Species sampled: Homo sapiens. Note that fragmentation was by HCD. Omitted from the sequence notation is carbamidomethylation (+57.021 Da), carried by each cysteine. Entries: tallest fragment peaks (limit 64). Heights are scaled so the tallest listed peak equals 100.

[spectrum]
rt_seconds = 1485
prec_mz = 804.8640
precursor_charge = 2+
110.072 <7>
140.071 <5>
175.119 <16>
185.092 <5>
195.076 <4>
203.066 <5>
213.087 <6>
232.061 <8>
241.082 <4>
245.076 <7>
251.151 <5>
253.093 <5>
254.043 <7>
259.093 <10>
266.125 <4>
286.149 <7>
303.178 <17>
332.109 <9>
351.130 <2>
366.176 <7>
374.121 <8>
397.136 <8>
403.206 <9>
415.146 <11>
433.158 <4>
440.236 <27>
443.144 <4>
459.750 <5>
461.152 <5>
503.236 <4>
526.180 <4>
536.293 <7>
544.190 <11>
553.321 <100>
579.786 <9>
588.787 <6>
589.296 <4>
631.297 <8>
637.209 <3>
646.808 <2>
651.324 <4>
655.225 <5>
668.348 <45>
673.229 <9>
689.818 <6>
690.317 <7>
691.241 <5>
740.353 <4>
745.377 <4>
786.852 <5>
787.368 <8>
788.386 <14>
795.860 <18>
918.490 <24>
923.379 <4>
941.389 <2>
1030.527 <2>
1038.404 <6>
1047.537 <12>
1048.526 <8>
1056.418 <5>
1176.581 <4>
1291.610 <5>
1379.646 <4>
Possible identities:
1) ETSDEEIHDLHQR (very strong, 99%)
Chemical formula: C65H101N21O27
Theoretical neutral mass: 1607.7176 Da
Mass error: -2.6 ppm
Matched intensity: 83%
Organism: Homo sapiens
Order not shown by the fragments: none
Assigned peaks:
175.119 → y1
303.178 → y2
440.236 → y3
553.321 → y4
668.348 → y5
403.206 → y6^2+
918.490 → y7
459.750 → y7^2+
1047.537 → y8
1176.581 → y9
588.787 → y9^2+
1291.610 → y10
689.818 → y11^2+
740.353 → y12^2+
433.158 → b4
691.241 → b6
941.389 → b8
1056.418 → b9
286.149 → y2-NH3
536.293 → y4-NH3
651.324 → y5-NH3
788.386 → y6-NH3
579.786 → y9-H2O^2+
213.087 → b2-H2O
415.146 → b4-H2O
544.190 → b5-H2O
673.229 → b6-H2O
923.379 → b8-H2O
1038.404 → b9-H2O
795.860 → parent-H2O^2+
203.066 → int. SD
241.082 → int. EE-H2O
245.076 → int. DE
251.151 → int. IH
253.093 → int. HD
259.093 → int. EE
266.125 → int. HQ
332.109 → int. SDE
366.176 → int. IHD
374.121 → int. DEE
461.152 → int. SDEE
503.236 → int. HDLH
110.072 → immonium H
690.317 → y11^2+ isotope